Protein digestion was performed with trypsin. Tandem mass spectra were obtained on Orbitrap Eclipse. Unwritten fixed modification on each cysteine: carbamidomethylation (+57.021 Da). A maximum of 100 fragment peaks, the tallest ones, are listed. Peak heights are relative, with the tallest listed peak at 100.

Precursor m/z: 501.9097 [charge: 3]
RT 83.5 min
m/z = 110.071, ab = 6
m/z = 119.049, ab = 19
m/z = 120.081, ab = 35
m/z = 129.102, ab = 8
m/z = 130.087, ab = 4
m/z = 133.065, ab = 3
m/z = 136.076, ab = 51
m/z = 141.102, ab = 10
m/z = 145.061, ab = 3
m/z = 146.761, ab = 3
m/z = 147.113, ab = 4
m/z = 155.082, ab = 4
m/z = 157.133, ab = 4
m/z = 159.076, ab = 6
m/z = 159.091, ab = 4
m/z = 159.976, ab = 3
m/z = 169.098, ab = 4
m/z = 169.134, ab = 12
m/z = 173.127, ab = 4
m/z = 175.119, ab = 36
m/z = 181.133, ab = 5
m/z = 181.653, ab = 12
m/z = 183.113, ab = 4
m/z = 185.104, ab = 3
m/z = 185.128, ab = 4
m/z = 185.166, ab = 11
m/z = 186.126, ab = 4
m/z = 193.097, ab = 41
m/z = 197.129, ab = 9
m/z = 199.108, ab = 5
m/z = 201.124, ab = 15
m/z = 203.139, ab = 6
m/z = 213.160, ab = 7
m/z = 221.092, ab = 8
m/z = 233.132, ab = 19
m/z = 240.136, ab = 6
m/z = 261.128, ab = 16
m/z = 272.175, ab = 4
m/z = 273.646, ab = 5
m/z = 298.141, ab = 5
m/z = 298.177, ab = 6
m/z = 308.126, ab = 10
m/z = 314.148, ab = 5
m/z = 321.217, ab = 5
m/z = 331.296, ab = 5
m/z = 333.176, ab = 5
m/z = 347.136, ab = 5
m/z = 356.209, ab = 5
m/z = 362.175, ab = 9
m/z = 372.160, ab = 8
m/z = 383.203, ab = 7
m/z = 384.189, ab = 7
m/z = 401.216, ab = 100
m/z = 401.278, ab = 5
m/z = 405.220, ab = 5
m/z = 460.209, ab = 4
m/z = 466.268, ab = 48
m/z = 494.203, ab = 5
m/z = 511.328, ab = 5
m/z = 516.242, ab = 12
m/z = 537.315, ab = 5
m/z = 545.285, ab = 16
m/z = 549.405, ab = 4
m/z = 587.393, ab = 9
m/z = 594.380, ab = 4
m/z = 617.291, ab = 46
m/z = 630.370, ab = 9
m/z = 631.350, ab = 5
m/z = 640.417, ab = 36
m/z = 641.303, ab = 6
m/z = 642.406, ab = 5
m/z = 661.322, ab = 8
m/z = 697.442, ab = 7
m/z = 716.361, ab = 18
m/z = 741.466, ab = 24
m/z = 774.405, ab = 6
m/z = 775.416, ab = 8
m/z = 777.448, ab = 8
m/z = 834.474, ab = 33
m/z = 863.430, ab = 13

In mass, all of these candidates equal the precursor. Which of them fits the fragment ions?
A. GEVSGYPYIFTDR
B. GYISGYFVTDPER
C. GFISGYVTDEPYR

(B)
Matches (b and y ions) = 1 for A, 8 for B and 2 for C.

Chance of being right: 0.99
Peaks accounted for:
ion	m/z
y1	175.119
y3	401.216
y4	516.242
y5	617.291
y6	716.361
y7	863.430
b2	221.092
b6	641.303
y3-H2O	383.203
y3-NH3	384.189
a2	193.097
internal-SG	145.061
internal-IS-H2O	183.113
internal-IS	201.124
internal-SGY	308.126
Imm-F	120.081
Imm-Y	136.076